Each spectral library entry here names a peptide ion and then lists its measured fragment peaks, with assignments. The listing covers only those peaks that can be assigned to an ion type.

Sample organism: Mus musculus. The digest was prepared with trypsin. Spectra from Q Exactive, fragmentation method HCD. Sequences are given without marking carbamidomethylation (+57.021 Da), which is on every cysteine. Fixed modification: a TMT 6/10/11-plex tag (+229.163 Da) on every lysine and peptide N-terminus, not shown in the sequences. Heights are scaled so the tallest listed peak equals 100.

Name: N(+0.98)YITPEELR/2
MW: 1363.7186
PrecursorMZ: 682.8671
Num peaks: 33
102.055 2 imm E
112.087 3 imm R-17
136.076 6 imm Y
158.092 10 y1-17
175.119 33 y1
199.108 4 internal-TP
215.139 2 internal-IT
227.103 9 internal-PE
230.170 24 intact tag
249.160 2 internal-YI-28
259.093 1 internal-EE
271.177 5 y2-17
277.155 1 internal-YI
288.203 37 y2
328.150 2 internal-TPE
345.197 100 b1
356.145 11 internal-PEE
399.235 1 y3-18
417.246 6 y3
469.229 4 internal-PEEL
508.261 13 b2
593.349 3 a3
621.345 7 b3
626.314 6 y5-17
643.342 5 y5
704.382 7 b4-18
722.392 9 b4
744.389 2 y6
857.473 3 y7
920.489 1 a6
948.486 4 b6
1020.537 36 y8
1077.532 3 b7
Certainty: secure, 99%